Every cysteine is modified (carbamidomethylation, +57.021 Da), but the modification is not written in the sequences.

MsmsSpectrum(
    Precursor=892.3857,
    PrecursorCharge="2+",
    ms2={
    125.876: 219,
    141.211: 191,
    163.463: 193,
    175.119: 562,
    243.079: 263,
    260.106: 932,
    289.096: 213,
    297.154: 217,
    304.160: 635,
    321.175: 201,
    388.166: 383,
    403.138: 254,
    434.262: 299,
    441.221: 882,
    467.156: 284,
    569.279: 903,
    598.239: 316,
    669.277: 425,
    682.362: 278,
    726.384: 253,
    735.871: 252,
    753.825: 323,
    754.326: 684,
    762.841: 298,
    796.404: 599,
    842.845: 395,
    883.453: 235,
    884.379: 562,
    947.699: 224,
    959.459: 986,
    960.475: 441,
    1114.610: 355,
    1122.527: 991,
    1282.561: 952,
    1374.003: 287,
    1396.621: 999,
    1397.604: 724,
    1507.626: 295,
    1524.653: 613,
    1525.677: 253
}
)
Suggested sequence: VCQNCYYNLQHER
Conf.: 99%
Runners-up: -
Elemental formula: C74H110N24O24S2; Explained intensity: 74%; Backbone bonds with an ion: 12 of 12; Protein match: WD repeat and FYVE domain-containing protein 3 (WDFY3, Q8IZQ1); Position in protein: 3505-3517; Organism: Homo sapiens; Precursor neutral mass: 1782.757 Da
Fragment annotation: {"y1": 175.119, "b2": 260.106, "int. CQ": 289.096, "y2": 304.160, "b3": 388.166, "int. CQN": 403.138, "y3": 441.221, "y4": 569.279, "y5": 682.362, "y11-H2O²⁺": 753.825, "y11-NH3²⁺": 754.326, "y11²⁺": 762.841, "y6": 796.404, "y12²⁺": 842.845, "y7": 959.459, "y7 M+1": 960.475, "y8": 1122.527, "y9": 1282.561, "y10": 1396.621, "y10 M+1": 1397.604, "y11-NH3": 1507.626, "y11": 1524.653, "y11 M+1": 1525.677}

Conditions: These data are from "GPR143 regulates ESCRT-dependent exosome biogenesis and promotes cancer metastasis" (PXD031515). Organism(s): Homo sapiens. Instrument used: Q Exactive.